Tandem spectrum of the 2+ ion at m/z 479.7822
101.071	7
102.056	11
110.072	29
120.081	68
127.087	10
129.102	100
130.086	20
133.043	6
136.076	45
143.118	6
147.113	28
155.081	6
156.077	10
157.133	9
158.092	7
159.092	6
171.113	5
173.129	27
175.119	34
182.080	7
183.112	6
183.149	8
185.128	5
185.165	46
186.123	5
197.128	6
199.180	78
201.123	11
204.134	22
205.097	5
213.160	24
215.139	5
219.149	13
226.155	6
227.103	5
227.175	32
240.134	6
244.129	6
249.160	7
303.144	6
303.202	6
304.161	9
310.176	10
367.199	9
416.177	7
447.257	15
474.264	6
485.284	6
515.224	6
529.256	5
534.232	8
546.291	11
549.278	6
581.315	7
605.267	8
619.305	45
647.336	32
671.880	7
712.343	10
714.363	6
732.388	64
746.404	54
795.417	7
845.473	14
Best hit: LVVTIEER - 99%
Monoisotopic mass: 957.5495 Da
Source protein: Guanylate-binding protein 3 (Gbp3, Q61107)
Location: 377-384
Fragment annotation:
Imm-E: 102.056
y1-NH3: 158.092
y1: 175.119
a2: 185.165
b2: 213.160
y2: 304.161
y3-NH3: 416.177
y4-NH3: 529.256
y4: 546.291
y5: 647.336
y6: 746.404
y7: 845.473

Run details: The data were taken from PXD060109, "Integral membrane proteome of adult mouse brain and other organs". In terms of species, the sample is from Mus musculus. Conditions of this sample: genotype: wild type; material: spleen; extract: integral membrane fraction (carbonate-extracted); time: adult. The digest was prepared with trypsin.